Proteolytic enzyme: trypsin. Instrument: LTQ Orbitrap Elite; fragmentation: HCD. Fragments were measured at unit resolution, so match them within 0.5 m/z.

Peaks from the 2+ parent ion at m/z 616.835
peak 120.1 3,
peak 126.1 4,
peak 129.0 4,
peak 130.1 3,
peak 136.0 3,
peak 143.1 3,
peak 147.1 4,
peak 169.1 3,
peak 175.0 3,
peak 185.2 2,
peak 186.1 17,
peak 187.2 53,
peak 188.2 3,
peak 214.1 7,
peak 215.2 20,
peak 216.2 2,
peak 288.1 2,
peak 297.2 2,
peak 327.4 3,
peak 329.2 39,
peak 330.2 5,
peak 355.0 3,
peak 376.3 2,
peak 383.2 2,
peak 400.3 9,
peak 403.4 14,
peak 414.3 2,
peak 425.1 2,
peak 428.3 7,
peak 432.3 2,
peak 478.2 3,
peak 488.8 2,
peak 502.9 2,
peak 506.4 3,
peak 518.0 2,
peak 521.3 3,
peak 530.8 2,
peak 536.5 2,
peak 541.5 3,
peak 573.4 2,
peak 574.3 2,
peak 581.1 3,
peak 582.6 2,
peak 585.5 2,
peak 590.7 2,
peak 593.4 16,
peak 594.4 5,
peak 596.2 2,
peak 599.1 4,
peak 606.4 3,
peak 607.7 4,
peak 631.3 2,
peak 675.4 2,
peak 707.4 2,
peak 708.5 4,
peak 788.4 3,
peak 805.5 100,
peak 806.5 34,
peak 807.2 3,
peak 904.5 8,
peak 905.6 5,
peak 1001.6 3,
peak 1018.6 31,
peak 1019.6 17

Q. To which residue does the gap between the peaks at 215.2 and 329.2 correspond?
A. Difference 114.0, in line with asparagine (N) (residue mass 114.0).

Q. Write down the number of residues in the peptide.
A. The peptide is 11 residues long.

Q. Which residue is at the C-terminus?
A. The residue is arginine (R).

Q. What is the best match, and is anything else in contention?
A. TINVPDGFTLR
Match confidence: 99%

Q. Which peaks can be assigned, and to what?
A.
- 536.5: y(4)
- 593.4: y(5)
- 297.2: y(5)^2
- 805.5: y(7)
- 403.4: y(7)^2
- 904.5: y(8)
- 1018.6: y(9)
- 215.2: b(2)
- 329.2: b(3)
- 428.3: b(4)
- 788.4: y(7)-17
- 1001.6: y(9)-17
- 187.2: a(2)
- 400.3: a(4)
- 120.1: F immonium
- 594.4: y(5)+i
- 806.5: y(7)+i
- 905.6: y(8)+i
- 1019.6: y(9)+i

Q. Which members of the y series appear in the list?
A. y4, y5, y7, y8 and y9.

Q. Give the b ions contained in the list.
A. b2, b3 and b4.

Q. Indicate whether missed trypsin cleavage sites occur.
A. Missed sites: 0.